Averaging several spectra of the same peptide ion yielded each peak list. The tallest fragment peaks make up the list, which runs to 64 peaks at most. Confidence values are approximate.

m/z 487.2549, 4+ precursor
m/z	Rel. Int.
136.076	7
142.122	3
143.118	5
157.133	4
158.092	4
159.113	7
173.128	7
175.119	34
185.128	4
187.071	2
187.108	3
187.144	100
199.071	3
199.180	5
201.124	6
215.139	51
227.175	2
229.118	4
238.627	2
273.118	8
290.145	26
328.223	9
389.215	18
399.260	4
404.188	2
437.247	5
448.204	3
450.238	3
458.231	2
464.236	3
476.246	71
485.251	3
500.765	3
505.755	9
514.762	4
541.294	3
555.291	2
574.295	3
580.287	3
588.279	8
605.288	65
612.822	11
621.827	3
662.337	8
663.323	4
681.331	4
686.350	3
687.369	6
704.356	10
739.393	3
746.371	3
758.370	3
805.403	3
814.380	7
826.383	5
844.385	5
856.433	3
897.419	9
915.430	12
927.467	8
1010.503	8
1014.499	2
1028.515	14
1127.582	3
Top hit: TLIAYHKGDAATVESVDR
Probability: 99%
Runners-up: n/a
Mods: none | Molecular formula: C84H136N24O29 | Theoretical neutral mass: 1944.9905 Da | Explained intensity: 74% | Order not shown by the fragments: T1-L2, Y5-A11
Matched peaks:
136.076	immonium Y
157.133	int. IA-CO
158.092	y1-NH3
159.113	int. SV-CO
173.128	int. TV-CO
175.119	y1
185.128	int. IA
187.071	int. DA
187.108	int. SV
187.144	a2
199.180	int. LI-CO
201.124	int. TV
215.139	b2
227.175	int. LI
229.118	int. VE
238.627	y4(2+)
273.118	y2-NH3
290.145	y2
328.223	b3
389.215	y3
399.260	b4
458.231	y4-H2O
476.246	y4
485.251	int. IAYH
605.288	y5
612.822	b12-H2O(2+)
621.827	b12(2+)
686.350	y6-H2O
704.356	y6
805.403	y7

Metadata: Organism: Escherichia coli. Dissociation method: HCD.